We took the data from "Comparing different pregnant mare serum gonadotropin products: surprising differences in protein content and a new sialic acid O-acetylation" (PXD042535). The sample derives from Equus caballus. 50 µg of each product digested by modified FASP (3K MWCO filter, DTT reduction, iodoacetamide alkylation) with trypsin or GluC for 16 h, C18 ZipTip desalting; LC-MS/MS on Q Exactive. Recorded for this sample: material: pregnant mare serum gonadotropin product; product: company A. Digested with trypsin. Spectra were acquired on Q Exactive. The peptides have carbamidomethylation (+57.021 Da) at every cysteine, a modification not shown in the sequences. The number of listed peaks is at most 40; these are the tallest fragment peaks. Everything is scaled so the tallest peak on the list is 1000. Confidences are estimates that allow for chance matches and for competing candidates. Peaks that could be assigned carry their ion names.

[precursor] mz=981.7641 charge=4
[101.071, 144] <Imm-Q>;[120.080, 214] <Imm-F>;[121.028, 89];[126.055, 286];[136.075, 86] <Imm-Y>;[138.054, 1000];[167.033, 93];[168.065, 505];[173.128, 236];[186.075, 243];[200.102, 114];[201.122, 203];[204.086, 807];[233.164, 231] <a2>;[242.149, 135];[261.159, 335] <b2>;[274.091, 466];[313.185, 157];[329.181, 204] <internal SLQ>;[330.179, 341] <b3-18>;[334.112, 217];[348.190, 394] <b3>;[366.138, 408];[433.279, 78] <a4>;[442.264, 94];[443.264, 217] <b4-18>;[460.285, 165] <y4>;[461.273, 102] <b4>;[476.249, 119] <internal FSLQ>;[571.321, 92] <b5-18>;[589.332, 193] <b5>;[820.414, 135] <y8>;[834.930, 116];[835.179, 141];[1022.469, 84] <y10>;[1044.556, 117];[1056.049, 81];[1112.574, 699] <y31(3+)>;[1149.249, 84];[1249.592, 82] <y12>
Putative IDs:
* LFSLQPPSGPVLTVTLYGRLYEKDQVSDASSDLTAR (60%)